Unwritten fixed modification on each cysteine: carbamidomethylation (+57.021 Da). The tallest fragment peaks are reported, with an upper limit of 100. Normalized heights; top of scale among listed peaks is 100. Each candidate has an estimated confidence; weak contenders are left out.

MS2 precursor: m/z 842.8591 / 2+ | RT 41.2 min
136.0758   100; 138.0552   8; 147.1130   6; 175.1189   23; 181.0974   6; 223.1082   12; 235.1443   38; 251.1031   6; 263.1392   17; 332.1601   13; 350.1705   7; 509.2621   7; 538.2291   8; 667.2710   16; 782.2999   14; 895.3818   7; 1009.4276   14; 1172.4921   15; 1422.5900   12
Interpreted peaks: none
Top hit: not identified

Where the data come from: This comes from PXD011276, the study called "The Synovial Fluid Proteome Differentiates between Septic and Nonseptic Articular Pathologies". Origin (species): Equus caballus. Synovial fluid treated with hyaluronidase, low-abundance proteins enriched with ProteoMiner beads, on-bead trypsin digestion with RapiGest; nano-LC C18 2 h gradient, Q Exactive HF positive DDA top12 HCD; Progenesis QI label-free quantification. Sample conditions: material: synovial fluid; health: osteochondrosis; extract: ProteoMiner low-abundance protein enrichment, on-bead tryptic digest. Peptides were produced with trypsin as the protease.